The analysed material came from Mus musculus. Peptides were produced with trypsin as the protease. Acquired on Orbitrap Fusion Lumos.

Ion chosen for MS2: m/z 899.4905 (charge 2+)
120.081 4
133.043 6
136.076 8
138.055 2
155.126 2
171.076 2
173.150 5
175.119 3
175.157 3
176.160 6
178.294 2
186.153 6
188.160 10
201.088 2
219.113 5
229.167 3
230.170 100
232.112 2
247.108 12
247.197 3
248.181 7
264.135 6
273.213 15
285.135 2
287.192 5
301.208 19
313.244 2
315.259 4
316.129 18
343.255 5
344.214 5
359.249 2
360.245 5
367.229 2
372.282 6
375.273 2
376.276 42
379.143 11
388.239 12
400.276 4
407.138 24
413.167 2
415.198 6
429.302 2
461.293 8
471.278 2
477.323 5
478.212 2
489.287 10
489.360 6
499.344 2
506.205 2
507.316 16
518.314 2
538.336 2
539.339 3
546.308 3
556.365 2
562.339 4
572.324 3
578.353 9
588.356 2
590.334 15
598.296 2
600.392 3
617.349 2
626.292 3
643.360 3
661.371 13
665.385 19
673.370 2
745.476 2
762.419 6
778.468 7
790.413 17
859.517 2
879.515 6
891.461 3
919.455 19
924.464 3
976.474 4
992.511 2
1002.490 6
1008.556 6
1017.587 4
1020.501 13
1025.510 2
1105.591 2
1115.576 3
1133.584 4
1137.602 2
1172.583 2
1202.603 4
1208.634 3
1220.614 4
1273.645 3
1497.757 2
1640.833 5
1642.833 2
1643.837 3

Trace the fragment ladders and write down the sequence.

From precursor m/z 899.4905 and charge 2+, the neutral mass comes to 1796.966 Da.

y ladder, starting at 19.018 for water plus a proton, read from the C-terminus:
y1 376.276: +357.258 = K(+229.16)
y2 507.316: +131.040 = M
y3 578.353: +71.037 = A
y4 665.385: +87.032 = S
y5 778.468: +113.083 = L/I
y6 879.515: +101.047 = T
y7 1008.556: +129.041 = E
y8 1137.602: +129.046 = E
y9 1208.634: +71.032 = A
y(n) 1497.757: +289.123 = a gap of unknown composition
Gap from the last y ion to MH+: 300.22 = A with the terminal +229.16

With a proton (1.007) as the starting point, the b ladder from the N-terminus reads:
b1 301.208: +300.201 = A with the terminal +229.16
b2 388.239: +87.031 = S
b3 489.287: +101.048 = T
b4 590.334: +101.047 = T
b5 661.371: +71.037 = A
b6 790.413: +129.042 = E
b7 919.455: +129.042 = E
b8 1020.501: +101.046 = T
b9 1133.584: +113.083 = L/I
b10 1220.614: +87.030 = S
MH+ minus water minus the last b ion: 559.35 = a gap of unknown composition

The peptide comes out as (+229.16)-ASTTAEETISAMK(+229.16), calculated mass 1796.960 Da. Note that the steps do not separate L from I.

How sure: firm, 99%
Fragment assignments: 376.276 y1, 507.316 y2, 578.353 y3, 665.385 y4, 778.468 y5, 879.515 y6, 1008.556 y7, 1137.602 y8, 1208.634 y9, 1497.757 y12, 301.208 b1, 388.239 b2, 489.287 b3, 590.334 b4, 661.371 b5, 790.413 b6, 919.455 b7, 1020.501 b8, 1133.584 b9, 1220.614 b10, 359.249 y1-NH3, 471.278 b3-H2O, 572.324 b4-H2O, 643.360 b5-H2O, 1002.490 b8-H2O, 1115.576 b9-H2O, 1202.603 b10-H2O, 1273.645 b11-H2O, 273.213 a1, 360.245 a2, 461.293 a3, 562.339 a4, 762.419 a6, 891.461 a7, 992.511 a8, 1105.591 a9, 201.088 internal-AE, 230.170 intact tag